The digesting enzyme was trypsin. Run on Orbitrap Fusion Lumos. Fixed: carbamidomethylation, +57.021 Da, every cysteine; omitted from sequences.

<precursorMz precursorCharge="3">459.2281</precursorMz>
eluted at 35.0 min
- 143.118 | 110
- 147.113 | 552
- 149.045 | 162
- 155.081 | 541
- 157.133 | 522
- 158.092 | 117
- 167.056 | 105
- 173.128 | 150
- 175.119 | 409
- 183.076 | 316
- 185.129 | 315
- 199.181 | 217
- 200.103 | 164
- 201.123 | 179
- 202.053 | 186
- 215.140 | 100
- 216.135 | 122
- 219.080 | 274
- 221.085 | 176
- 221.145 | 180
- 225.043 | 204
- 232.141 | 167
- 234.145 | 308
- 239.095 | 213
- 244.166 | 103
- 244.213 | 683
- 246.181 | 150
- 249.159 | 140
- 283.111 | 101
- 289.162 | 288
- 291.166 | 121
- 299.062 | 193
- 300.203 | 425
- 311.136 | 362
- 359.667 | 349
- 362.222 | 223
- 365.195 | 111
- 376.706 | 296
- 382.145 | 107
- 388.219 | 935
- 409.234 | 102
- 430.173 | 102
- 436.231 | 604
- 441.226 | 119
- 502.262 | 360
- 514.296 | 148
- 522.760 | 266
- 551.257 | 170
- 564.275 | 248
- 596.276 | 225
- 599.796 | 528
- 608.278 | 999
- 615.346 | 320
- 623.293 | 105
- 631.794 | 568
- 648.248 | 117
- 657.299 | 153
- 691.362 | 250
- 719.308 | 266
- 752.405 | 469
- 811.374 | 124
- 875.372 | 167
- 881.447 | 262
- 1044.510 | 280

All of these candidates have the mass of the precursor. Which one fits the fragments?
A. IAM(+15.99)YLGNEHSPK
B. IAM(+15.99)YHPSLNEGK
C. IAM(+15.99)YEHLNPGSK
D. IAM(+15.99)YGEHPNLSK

Option C.

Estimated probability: 0.99
Peak assignments: 147.11 (y1 +K); 234.15 (y2 +S); 291.17 (y3 +G); 388.22 (y4 +P); 502.26 (y5 +N); 615.35 (y6 +L); 752.41 (y7 +H); 376.71 (y7 2+); 881.45 (y8 +E); 441.23 (y8 2+); 1044.51 (y9 +Y); 522.76 (y9 2+); 596.28 (y10 2+ +M(+15.99)); 631.79 (y11 2+ +A); 185.13 (b2 +IA); 216.14 (y2-H2O); 564.28 (y10-CH4SO 2+); 599.80 (y11-CH4SO 2+); 157.13 (a2); 365.20 (HLN internal); 382.15 (AM(+15.99)Y internal); 430.17 (YEH internal)